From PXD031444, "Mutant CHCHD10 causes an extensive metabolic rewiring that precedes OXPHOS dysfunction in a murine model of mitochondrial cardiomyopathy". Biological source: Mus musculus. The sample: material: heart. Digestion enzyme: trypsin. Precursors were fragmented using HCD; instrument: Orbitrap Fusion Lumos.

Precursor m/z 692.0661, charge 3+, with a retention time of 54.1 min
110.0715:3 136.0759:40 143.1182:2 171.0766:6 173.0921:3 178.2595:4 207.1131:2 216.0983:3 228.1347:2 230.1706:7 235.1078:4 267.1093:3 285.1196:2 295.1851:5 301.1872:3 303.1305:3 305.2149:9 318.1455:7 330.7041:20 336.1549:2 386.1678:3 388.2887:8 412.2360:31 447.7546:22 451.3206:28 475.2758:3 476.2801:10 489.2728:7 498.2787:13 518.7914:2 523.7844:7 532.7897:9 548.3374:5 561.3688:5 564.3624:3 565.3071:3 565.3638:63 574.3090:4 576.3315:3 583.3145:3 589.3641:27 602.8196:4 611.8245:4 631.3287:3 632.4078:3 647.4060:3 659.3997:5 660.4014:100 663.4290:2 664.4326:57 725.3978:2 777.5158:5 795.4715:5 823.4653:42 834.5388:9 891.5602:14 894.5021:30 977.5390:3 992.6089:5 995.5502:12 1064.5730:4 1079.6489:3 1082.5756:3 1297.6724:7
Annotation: 136.0759 is imm(Y) | 173.0921 is internal AT | 207.1131 is internal AY-CO | 216.0983 is internal TGG | 228.1347 is internal NL | 235.1078 is internal AY | 303.1305 is internal STGG | 305.2149 is cleaved tag | 318.1455 is internal YAT-H2O | 336.1549 is internal YAT | 451.3206 is y1 | 476.2801 is b2 | 548.3374 is y2-NH3 | 561.3688 is a3 | 565.3638 is y2 | 589.3641 is b3 | 632.4078 is a4 | 647.4060 is y3-NH3 | 660.4014 is b4 | 664.4326 is y3 | 777.5158 is y4 | 795.4715 is a5 | 823.4653 is b5 | 834.5388 is y5 | 891.5602 is y6 | 894.5021 is b6 | 977.5390 is b7-H2O | 992.6089 is y7 | 995.5502 is b7 | 1064.5730 is b8-H2O | 1079.6489 is y8 | 1082.5756 is b8 | 1297.6724 is b11
Best match: [+304.2071]-GNLAYATSTGGIVNK[+304.2071]
Confidence in the match: 0.99
Mass error: +2.4 ppm
Explained intensity: 72%
Bond coverage: 13 of 14
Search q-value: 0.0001
Source protein: Isoaspartyl peptidase/L-asparaginase (Asrgl1, Q8C0M9)
Observed mass: 2073.176 Da
Order not fixed by the main ion series: G1-N2